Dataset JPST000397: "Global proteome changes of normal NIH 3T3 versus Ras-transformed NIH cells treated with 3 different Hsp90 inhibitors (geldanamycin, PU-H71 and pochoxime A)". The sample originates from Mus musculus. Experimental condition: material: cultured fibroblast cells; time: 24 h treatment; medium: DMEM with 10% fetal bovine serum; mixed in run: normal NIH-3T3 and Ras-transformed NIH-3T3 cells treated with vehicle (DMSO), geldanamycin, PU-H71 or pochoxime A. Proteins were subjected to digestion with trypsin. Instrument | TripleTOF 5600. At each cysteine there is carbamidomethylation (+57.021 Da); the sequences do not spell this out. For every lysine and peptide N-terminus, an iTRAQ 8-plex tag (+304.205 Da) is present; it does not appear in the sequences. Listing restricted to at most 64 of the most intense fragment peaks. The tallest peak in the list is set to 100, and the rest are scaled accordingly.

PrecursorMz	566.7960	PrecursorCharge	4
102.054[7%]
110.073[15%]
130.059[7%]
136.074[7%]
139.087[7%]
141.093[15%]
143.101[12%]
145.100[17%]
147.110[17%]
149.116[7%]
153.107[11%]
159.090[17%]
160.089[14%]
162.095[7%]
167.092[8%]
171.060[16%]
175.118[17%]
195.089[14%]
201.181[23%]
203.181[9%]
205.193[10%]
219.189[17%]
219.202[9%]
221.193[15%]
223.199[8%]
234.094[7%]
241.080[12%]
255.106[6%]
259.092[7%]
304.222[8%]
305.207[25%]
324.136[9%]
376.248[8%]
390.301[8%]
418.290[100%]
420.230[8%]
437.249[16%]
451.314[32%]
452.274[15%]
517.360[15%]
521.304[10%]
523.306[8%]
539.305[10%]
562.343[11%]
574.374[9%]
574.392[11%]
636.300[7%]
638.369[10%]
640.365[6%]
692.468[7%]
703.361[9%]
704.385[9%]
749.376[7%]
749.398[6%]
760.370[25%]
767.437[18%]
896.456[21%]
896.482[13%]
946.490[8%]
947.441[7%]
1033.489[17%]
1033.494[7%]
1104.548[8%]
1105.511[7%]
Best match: LVGSQEELASWGHEYVR
Confidence: 99%
Elemental formula: C94[13C]7H154N27[15N]O31 | Calculated mass: 2263.1540 Da | Precursor mass error: +0.4 ppm | Share of listed intensity explained: 33% | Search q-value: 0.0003 | From protein: 26S proteasome non-ATPase regulatory subunit 2 (Psmd2, Q8VDM4) | Protein positions: 144-160 | Neutral mass: 2263.155 Da | Order not shown by the fragments: S4-A9, S10-W11, H13-E14, Y15-V16
Ion assignments: y1 at 175.118; y3 at 437.249; y5 at 703.361; y6 at 760.370; y8 at 1033.489; b1 at 418.290; b2 at 517.360; b3 at 574.392; y3-NH3 at 420.230; a1 at 390.301; imm E at 102.054; imm H at 110.073; imm Y at 136.074; imm W at 159.090